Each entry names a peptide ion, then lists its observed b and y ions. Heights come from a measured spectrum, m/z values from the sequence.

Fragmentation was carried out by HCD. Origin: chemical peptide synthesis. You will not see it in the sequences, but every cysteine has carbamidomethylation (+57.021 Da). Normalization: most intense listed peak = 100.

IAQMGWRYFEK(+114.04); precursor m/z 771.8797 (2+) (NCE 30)
185.128 19 b2
261.156 65 y1
313.187 54 b3
390.198 13 y2
715.338 38 y10²⁺
843.429 10 b7
856.431 24 y5
1006.493 16 b8
1042.510 37 y6
1099.532 100 y7
1153.561 18 b9
1230.572 63 y8
1282.604 31 b10
1358.631 21 y9

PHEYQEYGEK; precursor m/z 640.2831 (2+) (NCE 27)
147.113 6 y1
235.119 51 b2
276.155 2 y2
333.177 6 y3
364.162 9 b3
496.240 9 y4
527.225 2 b4
591.757 100 y9²⁺
625.283 3 y5
655.283 3 b5
753.341 5 y6
784.326 7 b6
916.405 23 y7
947.389 4 b7
1004.411 2 b8
1045.447 61 y8
1133.453 7 b9
1182.506 6 y9

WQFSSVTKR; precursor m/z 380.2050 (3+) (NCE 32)
175.119 62 y1
202.634 4 y3²⁺
252.169 5 y4²⁺
295.685 11 y5²⁺
303.214 21 y2
315.145 7 b2
339.201 17 y6²⁺
404.262 100 y3
412.735 6 y7²⁺
503.330 38 y4
590.362 52 y5
677.394 81 y6
824.462 9 y7

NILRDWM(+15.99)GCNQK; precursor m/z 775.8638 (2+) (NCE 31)
147.113 49 y1
228.134 83 b2
275.171 34 y2
341.218 17 b3
389.214 45 y3
473.234 5 b7²⁺
497.319 42 b4
549.245 14 y4
605.758 4 y9²⁺
606.266 66 y5
612.346 100 b5
638.782 10 b10²⁺
662.300 27 y10²⁺
702.811 21 b11²⁺
718.842 8 y11²⁺
753.302 11 y6
798.426 56 b6
939.381 11 y7
945.461 68 b7
1002.483 22 b8
1054.408 13 y8
1162.513 32 b9
1210.509 8 y9
1276.556 30 b10
1323.593 11 y10
1404.615 14 b11

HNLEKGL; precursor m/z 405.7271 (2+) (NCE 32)
132.102 36 y1
189.123 43 y2
252.109 100 b2
311.669 2 b5²⁺
317.218 46 y3
337.198 4 y6²⁺
340.180 23 b6²⁺
365.193 46 b3
446.261 14 y4
494.236 51 b4
559.345 9 y5
622.331 9 b5
673.388 15 y6
679.352 6 b6

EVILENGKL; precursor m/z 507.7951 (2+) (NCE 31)
132.102 14 y1
229.118 52 b2
260.197 29 y2
317.218 20 y3
342.202 12 b3
431.261 42 y4
560.304 69 y5
673.388 100 y6
786.472 71 y7

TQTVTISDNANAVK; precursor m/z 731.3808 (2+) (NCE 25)
147.113 7 y1
230.114 100 b2
246.181 6 y2
317.218 4 y3
331.161 42 b3
430.230 16 b4
431.261 6 y4
502.298 3 y5
516.770 3 y10²⁺
531.277 10 b5
616.341 8 y6
616.828 3 y12²⁺
644.361 5 b6
680.857 2 y13²⁺
731.393 70 b7
818.400 82 y8
931.484 37 y9
1031.500 1 b10
1032.532 97 y10
1131.600 30 y11
1216.580 2 b12
1232.648 64 y12

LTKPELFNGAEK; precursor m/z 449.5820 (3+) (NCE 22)
147.113 4 y1
215.139 10 b2
259.632 5 y5²⁺
276.155 3 y2
285.168 1 b5²⁺
333.166 12 y6²⁺
341.710 9 b6²⁺
347.193 2 y3
389.708 2 y7²⁺
404.214 21 y4
415.245 5 b7²⁺
472.266 3 b8²⁺
500.777 1 b9²⁺
502.756 20 y9²⁺
518.257 46 y5
566.803 50 y10²⁺
569.329 11 b5
617.327 100 y11²⁺
665.325 24 y6
682.413 22 b6
778.409 3 y7
829.482 4 b7
1004.505 21 y9

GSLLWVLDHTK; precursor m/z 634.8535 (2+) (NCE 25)
145.061 2 b2
147.113 6 y1
248.160 13 y2
258.145 89 b3
371.229 47 b4
385.219 16 y3
449.743 13 y7²⁺
500.246 30 y4
506.285 37 y8²⁺
557.308 24 b5
562.827 20 y9²⁺
606.343 5 y10²⁺
613.330 54 y5
656.377 12 b6
712.399 73 y6
769.461 4 b7
884.488 1 b8
898.478 100 y7
1011.562 20 y8
1021.547 4 b9
1122.594 3 b10
1124.646 1 y9